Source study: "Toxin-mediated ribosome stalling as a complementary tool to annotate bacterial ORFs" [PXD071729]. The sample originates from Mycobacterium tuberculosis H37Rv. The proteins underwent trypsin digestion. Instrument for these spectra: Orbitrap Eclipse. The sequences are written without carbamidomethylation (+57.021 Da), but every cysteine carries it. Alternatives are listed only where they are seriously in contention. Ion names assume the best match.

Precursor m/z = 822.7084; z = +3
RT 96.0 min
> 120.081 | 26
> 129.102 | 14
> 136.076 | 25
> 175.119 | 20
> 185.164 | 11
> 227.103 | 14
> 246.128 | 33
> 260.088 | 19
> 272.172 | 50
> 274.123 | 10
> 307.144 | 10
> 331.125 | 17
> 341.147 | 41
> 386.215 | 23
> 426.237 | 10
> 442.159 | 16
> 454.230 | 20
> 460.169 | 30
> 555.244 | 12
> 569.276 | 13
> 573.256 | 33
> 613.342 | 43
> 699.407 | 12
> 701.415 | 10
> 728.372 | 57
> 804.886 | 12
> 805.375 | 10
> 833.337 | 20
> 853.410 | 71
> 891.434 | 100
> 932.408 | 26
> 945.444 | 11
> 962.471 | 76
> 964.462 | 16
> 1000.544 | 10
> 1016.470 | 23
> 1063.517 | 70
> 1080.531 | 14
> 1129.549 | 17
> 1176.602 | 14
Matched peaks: y1 +R 175.119 | y2 +P 272.172 | y3 +N 386.215 | y5 +NL 613.342 | y6 +D 728.372 | y7 +Y 891.434 | y8 +A 962.471 | y9 +T 1063.517 | y10 +L 1176.602 | b3 +SGD 260.088 | b4 +A 331.125 | b5 +E 460.169 | b6 +I 573.256 | b8 +ME 833.337 | b9 +V 932.408 | y8-NH3 945.444 | b5-H2O 442.159 | b6-H2O 555.244 | Imm-Y 136.076
Best match: SGDAEIMEVGGDELTAYDNLNPR, 99%
Modifications: none | Molecular formula: C102H160N28O41S | Theoretical neutral mass: 2465.1016 Da | Explained intensity: 63% | Bond coverage: 15 of 22 | Protein match: Threonine--tRNA ligase (thrS, P9WFT5) | Residues: 176-198 | Species: Mycobacterium tuberculosis | Residues whose order the peaks leave open: S1-D3, M7-E8, G10-E13, N19-L20